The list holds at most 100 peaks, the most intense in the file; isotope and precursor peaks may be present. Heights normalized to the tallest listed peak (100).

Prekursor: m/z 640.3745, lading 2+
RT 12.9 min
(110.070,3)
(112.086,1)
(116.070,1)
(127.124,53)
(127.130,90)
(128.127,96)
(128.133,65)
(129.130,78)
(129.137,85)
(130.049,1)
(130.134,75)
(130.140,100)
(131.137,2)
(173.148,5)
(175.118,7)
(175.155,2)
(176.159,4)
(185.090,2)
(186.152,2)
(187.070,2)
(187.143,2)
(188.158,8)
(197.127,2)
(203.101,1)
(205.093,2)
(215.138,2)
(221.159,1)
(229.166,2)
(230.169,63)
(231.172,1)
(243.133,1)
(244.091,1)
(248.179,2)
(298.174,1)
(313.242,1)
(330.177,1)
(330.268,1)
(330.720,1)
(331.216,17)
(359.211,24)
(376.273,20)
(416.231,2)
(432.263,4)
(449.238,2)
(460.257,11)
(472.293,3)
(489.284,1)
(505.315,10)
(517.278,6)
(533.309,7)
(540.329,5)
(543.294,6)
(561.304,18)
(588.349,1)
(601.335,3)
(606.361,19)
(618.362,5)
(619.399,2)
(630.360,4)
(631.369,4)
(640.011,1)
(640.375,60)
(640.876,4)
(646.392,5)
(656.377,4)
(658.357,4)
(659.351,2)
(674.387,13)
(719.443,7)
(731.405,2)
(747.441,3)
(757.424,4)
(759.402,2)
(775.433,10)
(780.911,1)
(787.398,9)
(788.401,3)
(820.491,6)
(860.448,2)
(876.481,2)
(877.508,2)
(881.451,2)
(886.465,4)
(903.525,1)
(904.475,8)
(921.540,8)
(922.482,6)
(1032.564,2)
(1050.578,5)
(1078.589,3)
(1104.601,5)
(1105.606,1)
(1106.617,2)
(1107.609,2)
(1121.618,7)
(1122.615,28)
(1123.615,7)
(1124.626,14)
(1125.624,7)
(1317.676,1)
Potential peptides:
1) (+229.16)-ETTLTEK(+229.16) | firm, 99%
Mods: a TMT 6/10/11-plex tag on the N-terminus and a TMT 6/10/11-plex tag on K7; Chemical formula: C50[13C]8H100N10[15N]2O19; Monoisotopic mass: 1278.7437 Da; Matched intensity: 83%; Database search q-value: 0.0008; Precursor neutral mass: 1278.734 Da; Order not fixed by the main ion series: none
Explained peaks:
130.140 tag reporter
128.127 tag reporter
127.130 tag reporter
129.137 tag reporter
129.130 tag reporter
130.134 tag reporter
128.133 tag reporter
230.169 whole tag
640.375 precursor++
127.124 tag reporter
359.211 b1
376.273 y1
606.361 y3
561.304 b3
331.216 a1
674.387 b4
460.257 b2
775.433 b5
505.315 y2
904.475 b6
921.540 y6
719.443 y4
533.309 a3
543.294 b3-H2O
820.491 y5
646.392 a4
432.263 a2
640.876 precursor++ M+1
886.465 b6-H2O
656.377 b4-H2O
757.424 b5-H2O
631.369 precursor-H2O++
747.441 a5
215.138 internal TL
876.481 a6
131.137 tag reporter
197.127 internal TL-H2O
185.090 internal TT-H2O
187.143 internal TL-CO
231.172 whole tag M+1
903.525 y6-H2O
588.349 y3-H2O
203.101 internal TT

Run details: Cleaved with trypsin. How were the ions fragmented? By HCD.